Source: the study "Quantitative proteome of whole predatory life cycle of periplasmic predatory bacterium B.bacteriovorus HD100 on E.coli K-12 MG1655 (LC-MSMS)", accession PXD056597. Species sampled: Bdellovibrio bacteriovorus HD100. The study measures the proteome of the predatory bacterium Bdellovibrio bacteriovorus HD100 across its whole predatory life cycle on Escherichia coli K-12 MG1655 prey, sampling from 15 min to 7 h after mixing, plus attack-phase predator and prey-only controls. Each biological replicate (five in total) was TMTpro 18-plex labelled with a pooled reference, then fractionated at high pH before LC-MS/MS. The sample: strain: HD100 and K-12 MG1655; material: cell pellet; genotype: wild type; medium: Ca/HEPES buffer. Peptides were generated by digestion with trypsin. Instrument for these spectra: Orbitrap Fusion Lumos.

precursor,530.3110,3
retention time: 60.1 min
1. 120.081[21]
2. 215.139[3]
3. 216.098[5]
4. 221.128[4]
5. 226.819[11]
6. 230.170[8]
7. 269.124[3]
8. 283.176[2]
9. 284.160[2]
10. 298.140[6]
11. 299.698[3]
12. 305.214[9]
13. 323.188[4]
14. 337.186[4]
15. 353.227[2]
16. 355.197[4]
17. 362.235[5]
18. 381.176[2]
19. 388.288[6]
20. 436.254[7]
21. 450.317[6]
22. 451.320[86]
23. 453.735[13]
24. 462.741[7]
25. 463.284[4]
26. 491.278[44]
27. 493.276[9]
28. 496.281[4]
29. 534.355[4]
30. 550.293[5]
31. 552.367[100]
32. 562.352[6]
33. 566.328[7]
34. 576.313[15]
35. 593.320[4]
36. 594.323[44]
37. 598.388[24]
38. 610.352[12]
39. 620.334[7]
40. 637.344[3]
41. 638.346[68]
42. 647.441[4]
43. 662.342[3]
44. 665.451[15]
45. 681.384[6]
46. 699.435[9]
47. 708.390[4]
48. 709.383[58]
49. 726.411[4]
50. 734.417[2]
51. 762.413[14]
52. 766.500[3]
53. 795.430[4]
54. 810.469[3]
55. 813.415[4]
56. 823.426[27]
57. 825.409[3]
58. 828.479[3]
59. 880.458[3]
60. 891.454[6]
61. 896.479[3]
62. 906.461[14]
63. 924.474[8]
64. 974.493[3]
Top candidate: [TMTpro]-GEFANTLTK[TMTpro]
Estimated probability: 0.99
Alternatives: none
Modified residues: a TMTpro tag on the N-terminus and a TMTpro tag on K9 | Mass error: -0.4 ppm | Explained intensity: 65% | Bond coverage: 8 of 8 | Source protein: Uncharacterized protein (Bd2361, Q6MKM7) | Observed mass: 1587.911 Da
Peak labels:
120.081 Imm-F
215.139 internal-TL
216.098 internal-NT
305.214 cleaved tag
362.235 b1
451.320 y1
463.284 a2
491.278 b2
534.355 y2-H2O
552.367 y2
610.352 a3
620.334 b3-H2O
638.346 b3
647.441 y3-H2O
665.451 y3
681.384 a4
709.383 b4
766.500 y4
795.430 a5
823.426 b5
896.479 a6
906.461 b6-H2O
924.474 b6
Another precursor seems to contribute: [TMTpro]-MGTPAETFK[TMTpro] (3+), giving b2 493.276, b3 594.323, y2 598.388, y3 699.435, b5 762.413, y4 828.479, b6 891.454